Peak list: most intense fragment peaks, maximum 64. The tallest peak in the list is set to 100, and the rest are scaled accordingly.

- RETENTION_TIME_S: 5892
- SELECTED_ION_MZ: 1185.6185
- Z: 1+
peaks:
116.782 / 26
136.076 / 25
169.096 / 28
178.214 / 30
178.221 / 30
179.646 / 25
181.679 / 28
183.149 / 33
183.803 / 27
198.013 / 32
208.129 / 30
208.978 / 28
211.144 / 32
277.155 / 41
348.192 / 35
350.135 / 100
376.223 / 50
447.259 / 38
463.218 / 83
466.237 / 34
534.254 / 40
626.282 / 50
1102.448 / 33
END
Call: IYADYIAPLF
Confidence: 99%
Modified residues: none
Chemical formula: C60H84N10O15
Calculated monoisotopic mass: 1184.6118 Da
Precursor error: -0.5 ppm
Intensity explained: 48%
Bond coverage: 6 of 9
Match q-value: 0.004
What each peak is: 350.135: YAD internal | 463.218: b4 | 626.282: b5 | 376.223: y3 | 277.155: b2 | 447.259: y4 | 348.192: b3 | 136.076: Y immonium

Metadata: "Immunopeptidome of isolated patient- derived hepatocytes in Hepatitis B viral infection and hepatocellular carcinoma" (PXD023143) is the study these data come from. Sample: Homo sapiens. Conditions of this sample: extract: HLA-I bound peptides (immunoprecipitation). Measurement was carried out with no protease digestion. The spectra come from Orbitrap Fusion Lumos, and fragmentation was by HCD.